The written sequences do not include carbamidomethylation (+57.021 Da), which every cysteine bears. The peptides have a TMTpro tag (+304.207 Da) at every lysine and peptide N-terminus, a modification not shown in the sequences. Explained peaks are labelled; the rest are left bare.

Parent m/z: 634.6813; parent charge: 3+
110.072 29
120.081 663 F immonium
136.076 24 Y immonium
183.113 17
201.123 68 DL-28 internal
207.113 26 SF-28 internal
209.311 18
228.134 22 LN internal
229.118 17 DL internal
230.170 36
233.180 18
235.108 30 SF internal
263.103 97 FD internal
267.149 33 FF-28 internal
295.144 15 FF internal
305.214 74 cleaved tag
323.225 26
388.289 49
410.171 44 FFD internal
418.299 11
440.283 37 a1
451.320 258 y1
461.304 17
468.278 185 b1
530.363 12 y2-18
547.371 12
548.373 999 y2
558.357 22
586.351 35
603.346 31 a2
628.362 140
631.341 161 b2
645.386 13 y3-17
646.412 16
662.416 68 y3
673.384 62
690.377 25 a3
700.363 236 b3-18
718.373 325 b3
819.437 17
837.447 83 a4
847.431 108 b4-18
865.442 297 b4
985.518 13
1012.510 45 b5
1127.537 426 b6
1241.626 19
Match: YYSFFDLNPK (99%)
Mods: only the fixed ones | Elemental formula: C80[13C]14H134N14[15N]4O23 | Precursor mass error: +0.0 ppm | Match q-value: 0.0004 | Protein: Fermitin family homolog 2 isoform X1 (FERMT2, A0A9F5IML7) | Residues: 287-296 | Taxon: Python bivittatus

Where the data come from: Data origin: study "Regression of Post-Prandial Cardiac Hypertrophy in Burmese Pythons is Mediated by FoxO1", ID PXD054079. Sample from Python bivittatus. Sample conditions: material: heart ventricle tissue; mixed: pooled feeding timepoints (TMT multiplex). The digest was prepared with trypsin. Mass spectrometer: Q Exactive HF-X. Charge deconvolution was applied to those fragments whose charge was readable.